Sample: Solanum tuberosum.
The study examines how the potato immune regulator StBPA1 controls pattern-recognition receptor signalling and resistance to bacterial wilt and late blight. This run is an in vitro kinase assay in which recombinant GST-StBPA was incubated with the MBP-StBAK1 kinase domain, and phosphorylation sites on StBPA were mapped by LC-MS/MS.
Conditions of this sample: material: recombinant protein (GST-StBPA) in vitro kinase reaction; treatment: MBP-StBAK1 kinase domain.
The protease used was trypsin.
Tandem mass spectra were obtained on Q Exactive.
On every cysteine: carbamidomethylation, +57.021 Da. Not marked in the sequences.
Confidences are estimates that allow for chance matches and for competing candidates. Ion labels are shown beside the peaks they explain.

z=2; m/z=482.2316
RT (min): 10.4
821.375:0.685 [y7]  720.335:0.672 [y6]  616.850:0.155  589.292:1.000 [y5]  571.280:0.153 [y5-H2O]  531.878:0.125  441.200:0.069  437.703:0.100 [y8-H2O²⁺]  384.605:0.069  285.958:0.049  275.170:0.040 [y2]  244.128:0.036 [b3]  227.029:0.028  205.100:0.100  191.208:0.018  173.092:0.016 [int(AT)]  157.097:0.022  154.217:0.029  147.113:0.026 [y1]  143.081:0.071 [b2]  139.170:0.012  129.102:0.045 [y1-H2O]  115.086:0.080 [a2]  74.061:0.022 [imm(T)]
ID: AATMENAQK
Assignment confidence: very strong, 99%
Modifications: none; Elemental formula: C38H66N12O15S; Theoretical neutral mass: 962.4491 Da; Mass error: -0.5 ppm; Matched intensity: 81%; From protein: Maltose/maltodextrin-binding periplasmic protein (malE, P0AEX9); Order not shown by the fragments: E5-A7